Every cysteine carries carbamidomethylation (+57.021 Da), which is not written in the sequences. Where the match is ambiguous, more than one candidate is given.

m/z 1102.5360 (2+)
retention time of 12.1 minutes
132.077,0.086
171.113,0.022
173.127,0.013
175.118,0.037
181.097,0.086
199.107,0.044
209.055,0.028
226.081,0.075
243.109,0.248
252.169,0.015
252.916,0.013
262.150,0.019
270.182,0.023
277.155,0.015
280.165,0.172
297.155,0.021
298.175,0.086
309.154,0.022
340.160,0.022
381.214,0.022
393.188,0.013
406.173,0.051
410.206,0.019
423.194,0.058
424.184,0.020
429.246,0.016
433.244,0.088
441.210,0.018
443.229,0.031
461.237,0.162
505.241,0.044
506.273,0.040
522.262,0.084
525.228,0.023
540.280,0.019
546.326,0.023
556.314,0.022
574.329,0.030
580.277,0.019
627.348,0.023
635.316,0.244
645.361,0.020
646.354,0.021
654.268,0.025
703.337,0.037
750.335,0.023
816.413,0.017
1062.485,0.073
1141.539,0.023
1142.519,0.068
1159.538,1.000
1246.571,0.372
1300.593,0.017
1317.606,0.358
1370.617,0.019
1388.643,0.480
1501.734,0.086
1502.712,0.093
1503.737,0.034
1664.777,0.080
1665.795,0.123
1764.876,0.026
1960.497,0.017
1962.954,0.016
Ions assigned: y1 (175.12) | y2 (262.15) | y3 (393.19) | y4 (506.27) | y5 (635.32) | y6 (750.34) | y9 (1062.49) | y10 (1159.54) | y10++ (580.28) | y11 (1246.57) | y12 (1317.61) | y13 (1388.64) | y14 (1501.73) | y15 (1664.78) | b2 (243.11) | b3 (340.16) | b4 (441.21) | b5 (540.28) | b6 (703.34) | b7 (816.41) | y10-H2O (1141.54) | y10-NH3 (1142.52) | y12-NH3 (1300.59) | y13-H2O (1370.62) | b2-NH3 (226.08) | b4-H2O (423.19) | b4-NH3 (424.18) | b5-H2O (522.26) | PT-CO internal (171.11) | PT-H2O internal (181.10) | PT internal (199.11) | YI internal (277.16) | PTV-H2O internal (280.17) | PTV internal (298.18) | PPN internal (309.15) | PTVY internal (461.24) | PPNTD internal (525.23) | PTVYIA internal (645.36) | PPNTDE internal (654.27)
Top hit: NQPTVYIAASPPNTDELMSR
Estimated probability: 0.99
Modifications: none
Calculated mass: 2203.0579 Da
Intensity explained: 83%
Cleavages seen: 16 of 19
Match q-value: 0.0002
Neutral mass: 2203.057 Da
Residues whose order the peaks leave open: N1-Q2, P12-T14

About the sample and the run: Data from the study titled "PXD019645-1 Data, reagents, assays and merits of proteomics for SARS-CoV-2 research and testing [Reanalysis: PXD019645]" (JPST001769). Digest: trypsin. For these measurements the instrument was Orbitrap Fusion Lumos.